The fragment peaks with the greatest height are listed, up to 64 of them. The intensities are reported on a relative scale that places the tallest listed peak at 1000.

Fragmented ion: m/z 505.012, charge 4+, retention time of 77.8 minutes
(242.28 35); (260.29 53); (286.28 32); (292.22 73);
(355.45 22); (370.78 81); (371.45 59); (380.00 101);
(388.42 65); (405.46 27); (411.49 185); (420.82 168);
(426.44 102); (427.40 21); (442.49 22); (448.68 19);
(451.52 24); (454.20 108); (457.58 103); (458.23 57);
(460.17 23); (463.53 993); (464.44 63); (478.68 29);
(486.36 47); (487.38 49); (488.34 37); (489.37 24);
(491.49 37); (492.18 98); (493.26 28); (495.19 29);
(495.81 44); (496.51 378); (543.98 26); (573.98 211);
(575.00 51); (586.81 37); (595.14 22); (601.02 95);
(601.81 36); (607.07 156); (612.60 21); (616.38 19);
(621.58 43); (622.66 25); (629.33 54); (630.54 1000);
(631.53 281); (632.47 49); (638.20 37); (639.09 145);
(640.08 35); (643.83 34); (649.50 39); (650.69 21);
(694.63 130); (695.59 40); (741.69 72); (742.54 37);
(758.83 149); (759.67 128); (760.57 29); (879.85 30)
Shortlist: {"(cam)-AQKDEEKMEIQEIQLK": "doubtful", "AQKD(cam)EEKMEIQEIQLK": "doubtful", "AQKDE(cam)EKMEIQEIQLK": "doubtful"}
Same sequence; the site is what is uncertain.
Peak annotations, assuming the first: y2 at 260.29, y3 at 388.42, b9 2+ at 573.98, b11 2+ at 694.63, b11 3+ at 463.53, y8-H2O 2+ at 492.18, b6 2+ or y6 2+ at 380.00, b10 3+ or y10 3+ at 420.82, y6 or b12 2+ at 758.83

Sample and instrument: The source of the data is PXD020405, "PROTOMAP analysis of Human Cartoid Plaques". The material is from Homo sapiens. The sample: material: carotid atherosclerotic plaque tissue; clinical group: carotid atherosclerosis; method: SDS-PAGE in-gel tryptic digest, label-free LC-MS/MS; fraction: gel band 14. Cleaved with trypsin. The data were collected using CID fragmentation. Fragment masses are of low resolution, good to about 0.5 m/z.